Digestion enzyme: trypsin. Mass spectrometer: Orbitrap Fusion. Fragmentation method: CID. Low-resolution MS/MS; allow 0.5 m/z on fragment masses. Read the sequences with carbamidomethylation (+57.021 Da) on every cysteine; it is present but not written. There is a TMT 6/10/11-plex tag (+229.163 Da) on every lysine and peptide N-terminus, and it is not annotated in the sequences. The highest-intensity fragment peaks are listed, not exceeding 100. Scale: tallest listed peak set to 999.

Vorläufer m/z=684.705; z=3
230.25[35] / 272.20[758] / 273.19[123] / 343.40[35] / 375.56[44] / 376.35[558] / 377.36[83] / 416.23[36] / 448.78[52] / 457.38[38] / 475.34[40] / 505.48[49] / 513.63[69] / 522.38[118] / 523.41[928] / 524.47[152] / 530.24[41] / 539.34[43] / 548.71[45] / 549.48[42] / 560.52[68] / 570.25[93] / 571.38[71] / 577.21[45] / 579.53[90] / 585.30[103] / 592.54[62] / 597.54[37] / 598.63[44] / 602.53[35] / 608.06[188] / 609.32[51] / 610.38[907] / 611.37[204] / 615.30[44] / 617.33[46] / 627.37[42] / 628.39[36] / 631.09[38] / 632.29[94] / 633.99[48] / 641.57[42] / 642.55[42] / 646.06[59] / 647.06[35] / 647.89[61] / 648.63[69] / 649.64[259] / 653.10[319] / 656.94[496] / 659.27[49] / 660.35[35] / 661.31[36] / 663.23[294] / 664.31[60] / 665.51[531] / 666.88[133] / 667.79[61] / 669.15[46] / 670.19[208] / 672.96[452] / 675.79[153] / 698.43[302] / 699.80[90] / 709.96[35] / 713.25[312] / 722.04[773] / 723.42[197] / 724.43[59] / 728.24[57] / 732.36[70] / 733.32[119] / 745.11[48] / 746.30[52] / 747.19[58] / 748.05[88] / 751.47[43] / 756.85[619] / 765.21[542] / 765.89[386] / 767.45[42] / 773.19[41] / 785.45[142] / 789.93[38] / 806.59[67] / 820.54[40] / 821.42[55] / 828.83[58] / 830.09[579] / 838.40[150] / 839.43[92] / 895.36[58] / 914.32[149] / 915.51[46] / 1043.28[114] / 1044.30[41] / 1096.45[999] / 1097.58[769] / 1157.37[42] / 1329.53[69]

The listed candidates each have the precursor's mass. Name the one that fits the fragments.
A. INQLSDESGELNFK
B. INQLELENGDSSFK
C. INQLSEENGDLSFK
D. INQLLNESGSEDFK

Candidate C. Looking at matched b and y ions, we get 10 for A, 7 for B, 18 for C and 7 for D.

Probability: 99%
Matched peaks: 523.41 -> y2; 610.38 -> y3; 722.04 -> b11²⁺; 830.09 -> b13-H2O²⁺; 376.35 -> y1; 765.21 -> b12²⁺; 665.51 -> b10²⁺; 698.43 -> b4; 611.37 -> y3+i; 723.42 -> y4; 608.06 -> b9²⁺; 524.47 -> y2+i; 838.40 -> y5; 785.45 -> b5; 522.38 -> b7²⁺; 585.30 -> b3; 570.25 -> y8²⁺ or b8-H2O²⁺; 839.43 -> y5+i; 579.53 -> b8²⁺; 377.36 -> y1+i; 724.43 -> y4+i; 821.42 -> y5-NH3; 767.45 -> b5-H2O; 820.54 -> y5-H2O; 457.38 -> b2; 343.40 -> b1